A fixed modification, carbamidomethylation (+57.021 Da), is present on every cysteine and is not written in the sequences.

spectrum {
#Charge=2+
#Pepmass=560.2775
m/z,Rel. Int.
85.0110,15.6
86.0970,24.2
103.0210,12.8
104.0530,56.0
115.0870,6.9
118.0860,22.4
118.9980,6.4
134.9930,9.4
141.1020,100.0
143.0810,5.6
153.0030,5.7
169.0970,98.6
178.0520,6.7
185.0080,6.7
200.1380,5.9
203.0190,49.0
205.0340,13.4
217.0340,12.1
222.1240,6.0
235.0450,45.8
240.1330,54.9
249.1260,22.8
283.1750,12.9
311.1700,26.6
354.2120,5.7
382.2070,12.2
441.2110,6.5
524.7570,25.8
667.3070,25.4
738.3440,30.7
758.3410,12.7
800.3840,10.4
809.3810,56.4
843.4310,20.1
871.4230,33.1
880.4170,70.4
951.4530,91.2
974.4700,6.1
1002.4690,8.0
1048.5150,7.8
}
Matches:
1) APAAAAPEGLMV + a sodium ion in place of a proton (+21.982 Da) (site open)	90%
Measured neutral mass: 1118.540 Da
Peak labels:
141.1020,a2
169.0970,b2
951.4530,y10
880.4170,y9
809.3810,y8
104.0530,immonium M
240.1330,b3
871.4230,b10
738.3440,y7
311.1700,b4
667.3070,y6
86.0970,immonium L/I
249.1260,y2
118.0860,y1
843.4310,a10
283.1750,a4
758.3410,b9
382.2070,b5
1002.4690,b11
1048.5150,y11
115.0870,internal-AA-CO
974.4700,a11
222.1240,b3-H2O
354.2120,a5
143.0810,internal-AA

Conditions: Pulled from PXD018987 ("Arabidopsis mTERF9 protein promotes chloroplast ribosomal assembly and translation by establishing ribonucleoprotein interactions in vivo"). The origin of the sample is Arabidopsis thaliana. Protease: trypsin. What were the spectra measured on? Q Exactive.